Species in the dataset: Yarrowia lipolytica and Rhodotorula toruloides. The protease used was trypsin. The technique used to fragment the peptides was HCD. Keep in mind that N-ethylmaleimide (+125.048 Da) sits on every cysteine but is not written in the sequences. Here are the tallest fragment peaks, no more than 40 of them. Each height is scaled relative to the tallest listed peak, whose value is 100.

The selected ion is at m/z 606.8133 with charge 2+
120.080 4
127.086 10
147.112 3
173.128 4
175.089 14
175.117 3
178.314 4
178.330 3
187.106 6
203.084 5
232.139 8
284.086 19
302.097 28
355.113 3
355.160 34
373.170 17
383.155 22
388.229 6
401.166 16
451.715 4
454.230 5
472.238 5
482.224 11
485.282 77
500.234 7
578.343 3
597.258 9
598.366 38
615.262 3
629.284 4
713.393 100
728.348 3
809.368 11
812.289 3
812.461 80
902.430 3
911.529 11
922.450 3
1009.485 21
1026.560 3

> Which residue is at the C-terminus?
Arginine (R)

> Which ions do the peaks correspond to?
175.117 → y1
232.139 → y2
388.229 → y4
485.282 → y5
598.366 → y6
713.393 → y7
812.461 → y8
911.529 → y9
1026.560 → y10
302.097 → b3
401.166 → b4
500.234 → b5
615.262 → b6
728.348 → b7
284.086 → b3-H2O
383.155 → b4-H2O
482.224 → b5-H2O
373.170 → a4
472.238 → a5

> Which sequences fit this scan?
1) EGDVVDLPGVGR (prob. 99%)

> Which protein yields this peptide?
Peroxisomal ATPase PEX6 (AAT19DRAFT_10571, A0A2S9ZZ64, Rhodotorula toruloides), residues 165 to 176; number of other genes with the same peptide: 2.

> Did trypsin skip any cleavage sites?
No.

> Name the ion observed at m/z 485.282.
The signal at m/z 485.282 corresponds to y5, namely the last 5 residues (PGVGR), charge 1+.

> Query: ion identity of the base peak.
The m/z 713.393 peak is y7, meaning the last 7 residues (DLPGVGR), charge 1+.